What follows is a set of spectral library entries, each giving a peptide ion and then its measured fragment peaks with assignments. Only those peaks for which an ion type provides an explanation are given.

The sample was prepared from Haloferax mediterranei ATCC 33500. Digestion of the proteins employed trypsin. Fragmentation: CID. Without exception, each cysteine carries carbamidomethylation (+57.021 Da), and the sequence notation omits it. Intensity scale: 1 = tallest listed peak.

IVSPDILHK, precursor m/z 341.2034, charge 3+
```
  (70.064 | 0.14) (imm. P)
  (72.080 | 0.56) (imm. V)
  (86.096 | 1.00) (imm. L/I)
  (110.070 | 0.06) (imm. H)
  (147.111 | 0.14) (y1)
  (185.165 | 0.19) (a2)
  (266.158 | 0.08) (y2-H2O)
  (284.177 | 0.10) (y2)
  (361.711 | 0.10) (y6²⁺)
  (396.218 | 0.18) (y7-H2O²⁺)
  (405.230 | 0.18) (y7²⁺)
  (512.264 | 0.05) (b5)
  (625.357 | 0.06) (b6)
```
Estimated confidence: high

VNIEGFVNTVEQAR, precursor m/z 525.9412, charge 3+
```
  (72.080 | 1.00) (imm. V)
  (73.082 | 0.06) (imm. V 13C)
  (74.059 | 0.06) (imm. T)
  (86.095 | 0.21) (imm. L/I)
  (120.079 | 0.12) (imm. F)
  (158.090 | 0.06) (y1-NH3)
  (201.125 | 0.05) (TV internal)
  (214.117 | 0.23) (b2)
  (301.671 | 0.07) (y5²⁺)
  (327.198 | 0.19) (b3)
  (374.219 | 0.16) (y3)
  (439.216 | 0.09) (b4-NH3)
  (485.245 | 0.05) (y4-H2O)
  (503.258 | 0.31) (y4)
  (519.928 | 0.06) (precursor-H2O³⁺)
  (520.266 | 0.15) (precursor-NH3³⁺)
  (602.329 | 0.23) (y5)
  (660.329 | 0.12) (b6)
  (703.373 | 0.11) (y6)
  (800.405 | 0.09) (y7-NH3)
  (817.415 | 0.06) (y7)
```
Estimated confidence: very high

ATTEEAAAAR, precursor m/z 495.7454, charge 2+
```
  (74.059 | 0.21) (imm. T)
  (84.045 | 0.16) (imm. E-H2O)
  (145.096 | 0.43) (a2)
  (155.084 | 0.12) (b2-H2O)
  (173.093 | 0.37) (b2)
  (231.098 | 0.16) (TE internal)
  (256.128 | 0.62) (b3-H2O)
  (317.191 | 0.75) (y3)
  (360.141 | 0.09) (TEE internal)
  (385.176 | 0.23) (b4-H2O)
  (388.225 | 0.37) (y4)
  (400.700 | 0.13) (y8-H2O²⁺)
  (403.180 | 0.11) (b4)
  (409.708 | 1.00) (y8²⁺)
  (459.264 | 0.30) (y5)
  (487.238 | 0.23) (precursor-NH3²⁺)
  (588.308 | 0.86) (y6)
  (717.351 | 0.46) (y7)
  (745.328 | 0.14) (b8)
  (818.404 | 0.60) (y8)
```
Estimated confidence: very high

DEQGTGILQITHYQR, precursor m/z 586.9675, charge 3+
```
  (84.044 | 0.13) (imm. E-H2O)
  (86.095 | 0.14) (imm. L/I)
  (101.069 | 0.51) (imm. Q)
  (110.070 | 0.09) (imm. H)
  (217.080 | 1.00) (a2)
  (245.074 | 0.31) (b2)
  (302.149 | 0.11) (y4²⁺)
  (352.674 | 0.11) (y5²⁺)
  (355.129 | 0.16) (b3-H2O)
  (373.131 | 0.17) (b3)
  (464.735 | 0.12) (y7-NH3²⁺)
  (505.605 | 0.18) (y13³⁺)
  (529.794 | 0.19) (y8²⁺)
  (581.279 | 0.21) (precursor-NH3³⁺)
  (603.298 | 0.12) (y4)
  (614.841 | 0.13) (y10²⁺)
  (665.366 | 0.34) (y11²⁺)
  (693.878 | 0.49) (y12²⁺)
  (704.356 | 0.15) (y5)
  (749.393 | 0.23) (y13-NH3²⁺)
  (757.901 | 0.13) (y13²⁺)
  (799.410 | 0.15) (y6-H2O)
  (1058.579 | 0.15) (y8)
```
Estimated confidence: very high